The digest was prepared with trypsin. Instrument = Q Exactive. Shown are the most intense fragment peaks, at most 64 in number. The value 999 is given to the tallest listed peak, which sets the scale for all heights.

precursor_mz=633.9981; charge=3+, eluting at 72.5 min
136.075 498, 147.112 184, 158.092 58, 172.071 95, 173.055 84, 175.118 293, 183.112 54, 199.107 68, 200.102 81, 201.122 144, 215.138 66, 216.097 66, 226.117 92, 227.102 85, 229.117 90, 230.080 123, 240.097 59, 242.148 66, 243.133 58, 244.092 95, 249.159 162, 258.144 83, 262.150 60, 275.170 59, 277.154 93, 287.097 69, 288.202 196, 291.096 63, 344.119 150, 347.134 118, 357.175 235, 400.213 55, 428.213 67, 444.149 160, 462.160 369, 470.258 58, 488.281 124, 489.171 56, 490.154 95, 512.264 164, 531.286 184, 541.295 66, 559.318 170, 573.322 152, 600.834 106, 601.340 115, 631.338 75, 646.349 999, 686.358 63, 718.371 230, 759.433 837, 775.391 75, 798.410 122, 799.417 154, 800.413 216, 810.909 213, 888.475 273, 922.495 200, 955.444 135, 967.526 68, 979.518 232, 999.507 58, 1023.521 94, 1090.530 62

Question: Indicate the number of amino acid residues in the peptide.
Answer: A total of 17 residues.

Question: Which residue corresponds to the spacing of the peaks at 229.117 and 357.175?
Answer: Peak-to-peak difference 128.058; matches glutamine (Q), residue mass 128.059.

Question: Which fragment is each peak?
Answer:
147.112  y1 +K
275.170  y2 +Q
631.338  y5 +DQL
718.371  y6 +S
888.475  y8 +GL
229.117  b2 +LD
357.175  b3 +Q
470.258  b4 +L
541.295  b5 +A
258.144  y2-NH3
999.507  y9-NH3
201.122  a2

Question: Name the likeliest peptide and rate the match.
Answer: LDQLAQQSQGLSDQLQK (near certain, 99%)
Likely co-fragmented peptide: DGNGYISAAELR, 2+, precursor 633.31. Ions: b2 173.055, y1 175.118, b3 287.097, y2 288.202, b4 344.119, y4 488.281, y5 559.318, y6 646.349, y7 759.433, y8 922.495, y9 979.518